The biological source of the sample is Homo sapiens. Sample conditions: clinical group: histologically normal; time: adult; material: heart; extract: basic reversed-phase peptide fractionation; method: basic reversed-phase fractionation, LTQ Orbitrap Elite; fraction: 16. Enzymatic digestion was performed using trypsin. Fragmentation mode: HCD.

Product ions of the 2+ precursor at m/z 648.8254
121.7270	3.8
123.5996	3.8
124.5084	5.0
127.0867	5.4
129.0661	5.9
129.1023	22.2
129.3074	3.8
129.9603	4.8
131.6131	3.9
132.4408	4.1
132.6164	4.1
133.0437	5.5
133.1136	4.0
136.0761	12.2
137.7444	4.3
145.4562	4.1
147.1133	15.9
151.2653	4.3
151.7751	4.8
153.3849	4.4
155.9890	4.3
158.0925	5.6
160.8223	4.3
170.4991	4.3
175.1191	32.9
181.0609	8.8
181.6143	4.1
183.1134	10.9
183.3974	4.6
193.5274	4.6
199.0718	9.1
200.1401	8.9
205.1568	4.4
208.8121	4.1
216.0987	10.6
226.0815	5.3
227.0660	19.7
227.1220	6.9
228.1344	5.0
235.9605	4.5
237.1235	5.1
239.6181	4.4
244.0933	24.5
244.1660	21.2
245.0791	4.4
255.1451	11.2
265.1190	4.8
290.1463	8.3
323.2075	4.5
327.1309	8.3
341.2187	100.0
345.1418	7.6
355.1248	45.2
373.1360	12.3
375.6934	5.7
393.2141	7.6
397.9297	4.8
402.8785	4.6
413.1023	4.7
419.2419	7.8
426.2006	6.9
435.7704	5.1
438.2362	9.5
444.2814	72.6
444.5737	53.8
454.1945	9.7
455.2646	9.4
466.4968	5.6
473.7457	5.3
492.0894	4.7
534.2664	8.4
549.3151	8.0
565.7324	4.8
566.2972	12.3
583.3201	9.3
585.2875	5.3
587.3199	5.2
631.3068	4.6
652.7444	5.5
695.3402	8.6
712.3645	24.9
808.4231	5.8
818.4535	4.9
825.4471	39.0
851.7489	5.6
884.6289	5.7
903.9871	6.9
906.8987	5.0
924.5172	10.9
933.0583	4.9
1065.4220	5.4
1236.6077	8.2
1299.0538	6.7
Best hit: EDQVLQ[Deamidated]QNPPK
Confidence: 0.95
Formula: C55H89N15O21; Calculated mass: 1295.6357 Da; Precursor error: +0.4 ppm; Bond coverage: 9 of 10; Taxon: Homo sapiens
Identified fragments: 129.1023 [y1-H2O] | 147.1133 [y1] | 227.0660 [b2-H2O] | 244.1660 [y2] | 245.0791 [b2] | 323.2075 [y3-H2O] | 341.2187 [y3] | 345.1418 [a3] | 355.1248 [b3-H2O] | 373.1360 [b3] | 438.2362 [y4-NH3] | 454.1945 [b4-H2O] | 455.2646 [y4] | 566.2972 [y5-NH3] | 583.3201 [y5] | 585.2875 [b5] | 695.3402 [y6-NH3] | 712.3645 [y6] | 808.4231 [y7-NH3] | 825.4471 [y7] | 924.5172 [y8]